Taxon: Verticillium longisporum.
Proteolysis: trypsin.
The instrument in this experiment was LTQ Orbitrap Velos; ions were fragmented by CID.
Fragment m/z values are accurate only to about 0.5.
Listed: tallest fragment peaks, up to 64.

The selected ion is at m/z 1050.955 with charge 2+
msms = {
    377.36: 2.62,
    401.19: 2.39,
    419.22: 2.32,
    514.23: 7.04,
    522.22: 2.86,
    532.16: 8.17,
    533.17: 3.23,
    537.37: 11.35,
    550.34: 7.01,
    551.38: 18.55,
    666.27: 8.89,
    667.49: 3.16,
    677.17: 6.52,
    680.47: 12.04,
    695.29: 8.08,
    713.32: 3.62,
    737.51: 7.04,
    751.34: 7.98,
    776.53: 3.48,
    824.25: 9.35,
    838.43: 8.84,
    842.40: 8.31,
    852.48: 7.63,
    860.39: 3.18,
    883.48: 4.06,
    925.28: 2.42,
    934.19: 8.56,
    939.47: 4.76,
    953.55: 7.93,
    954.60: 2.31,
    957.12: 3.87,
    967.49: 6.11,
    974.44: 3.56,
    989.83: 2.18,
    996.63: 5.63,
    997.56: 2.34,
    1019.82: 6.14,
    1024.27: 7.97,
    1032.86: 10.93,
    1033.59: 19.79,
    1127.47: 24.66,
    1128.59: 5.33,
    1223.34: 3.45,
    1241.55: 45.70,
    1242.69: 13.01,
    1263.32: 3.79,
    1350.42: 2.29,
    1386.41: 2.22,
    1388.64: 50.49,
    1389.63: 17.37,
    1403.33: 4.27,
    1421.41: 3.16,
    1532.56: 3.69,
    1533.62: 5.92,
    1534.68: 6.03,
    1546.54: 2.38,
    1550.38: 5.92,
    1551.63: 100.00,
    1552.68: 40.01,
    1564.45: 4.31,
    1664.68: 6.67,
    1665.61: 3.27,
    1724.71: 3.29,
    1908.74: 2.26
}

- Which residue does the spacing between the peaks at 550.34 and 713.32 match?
  Gap 162.98: tyrosine (Y), residue mass 163.06.

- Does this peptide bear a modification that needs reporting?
  Yes, modified as follows: carbamidomethylation on C9, methylation on E13 and carbamidomethylation on C14.

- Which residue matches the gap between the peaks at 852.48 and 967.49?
  The gap comes to 115.01. The residue that fits is aspartate (D), residue mass 115.03.

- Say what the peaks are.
  377.36 y3; 537.37 y4; 680.47 y5; 751.34 y6; 852.48 y7; 967.49 y8; 1127.47 y9; 1241.55 y10; 1388.64 y11; 1551.63 y12; 776.53 y12^2+; 1664.68 y13; 883.48 y14^2+; 934.19 y15^2+; 550.34 b5; 713.32 b6; 860.39 b7; 974.44 b8; 1724.71 b14; 1533.62 y12-18; 419.22 b4-18; 842.40 b7-18; 1128.59 y9 M+1; 1242.69 y10 M+1; 1389.63 y11 M+1; 1552.68 y12 M+1; 1665.61 y13 M+1

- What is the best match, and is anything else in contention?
  YATTIYFNC[Carbamidomethyl]DTAE[Methyl]C[Carbamidomethyl]TTR
Probability correct: 90%

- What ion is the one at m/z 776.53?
  Peak at m/z 776.53, assigned y12^2+: the last 12 residues (YFNCDTAECTTR), charge 2+.

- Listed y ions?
  y3, y4, y5, y6, y7, y8, y9, y10, y11, y12, y13, y14 and y15.

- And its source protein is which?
  Extracellular serine-rich protein (BN1708_003837, A0A0G4LRH9), residues 652 to 668 (other genes whose proteins hold it: 5).